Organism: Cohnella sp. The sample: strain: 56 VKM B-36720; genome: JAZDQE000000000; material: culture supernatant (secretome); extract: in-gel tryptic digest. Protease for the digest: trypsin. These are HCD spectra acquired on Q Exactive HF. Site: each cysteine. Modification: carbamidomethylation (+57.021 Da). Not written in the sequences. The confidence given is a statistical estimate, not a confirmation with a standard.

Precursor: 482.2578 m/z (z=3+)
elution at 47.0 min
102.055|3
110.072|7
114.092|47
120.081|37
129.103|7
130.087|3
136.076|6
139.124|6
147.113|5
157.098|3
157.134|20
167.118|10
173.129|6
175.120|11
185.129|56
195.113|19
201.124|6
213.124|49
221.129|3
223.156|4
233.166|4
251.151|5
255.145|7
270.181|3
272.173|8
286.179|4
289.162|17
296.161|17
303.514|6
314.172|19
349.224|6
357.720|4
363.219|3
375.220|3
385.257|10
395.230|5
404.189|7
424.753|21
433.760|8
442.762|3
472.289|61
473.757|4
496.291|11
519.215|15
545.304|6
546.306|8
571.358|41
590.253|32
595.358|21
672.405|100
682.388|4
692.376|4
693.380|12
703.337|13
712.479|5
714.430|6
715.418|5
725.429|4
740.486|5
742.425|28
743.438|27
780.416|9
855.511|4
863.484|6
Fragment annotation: y1 = 175.120, y2 = 289.162, y3 = 404.189, y4 = 519.215, y5 = 590.253, y6 = 703.337, b4 = 496.291, b5 = 595.358, b6 = 742.425, b7 = 855.511, a6 = 714.430, imm E = 102.055, imm F = 120.081
Interpretation: PRIEVFLADDNR (confidence 0.99)
Monoisotopic mass: 1443.7470 Da
Precursor mass error: +3.1 ppm
Intensity explained: 23%
Bond coverage: 8 of 11
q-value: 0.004
Observed mass: 1443.752 Da
Order not shown by the fragments: P1-E4